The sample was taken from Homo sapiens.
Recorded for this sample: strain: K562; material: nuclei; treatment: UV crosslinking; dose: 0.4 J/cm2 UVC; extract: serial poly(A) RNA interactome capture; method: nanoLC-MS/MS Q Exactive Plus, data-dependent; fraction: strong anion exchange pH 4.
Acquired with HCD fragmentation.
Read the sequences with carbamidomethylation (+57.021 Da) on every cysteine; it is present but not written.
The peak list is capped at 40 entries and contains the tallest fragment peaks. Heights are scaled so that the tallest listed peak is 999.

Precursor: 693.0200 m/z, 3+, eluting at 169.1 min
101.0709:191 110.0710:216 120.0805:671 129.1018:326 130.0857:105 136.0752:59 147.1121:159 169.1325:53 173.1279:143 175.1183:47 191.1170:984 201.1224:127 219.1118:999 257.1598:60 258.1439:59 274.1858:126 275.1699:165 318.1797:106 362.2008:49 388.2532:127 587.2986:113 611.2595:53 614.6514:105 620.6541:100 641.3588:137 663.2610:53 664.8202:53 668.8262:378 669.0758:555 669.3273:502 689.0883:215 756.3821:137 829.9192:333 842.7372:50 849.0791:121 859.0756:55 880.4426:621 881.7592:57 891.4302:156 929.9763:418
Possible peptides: {"AFVTFDDHDSVDKIVIQK": "highly likely, 90%"}
Molecular formula: C94H145N23O30
Mass error: -7.0 ppm
Explained intensity: 69%
Measured neutral mass: 2076.038 Da
Stretches of unproven order: A1-F2, H8-V15
What each peak is: 101.0709 Q immonium, 110.0710 H immonium, 120.0805 F immonium, 129.1018 y1-H2O, 130.0857 y1-NH3, 147.1121 y1, 173.1279 internal VT-CO, 191.1170 a2, 201.1224 internal VT, 219.1118 b2, 257.1598 y2-H2O, 258.1439 y2-NH3, 275.1699 y2, 318.1797 b3, 388.2532 y3, 587.2986 y15^3, 641.3588 y11^2, 756.3821 y13^2, 829.9192 y14^2, 880.4426 y15^2, 929.9763 y16^2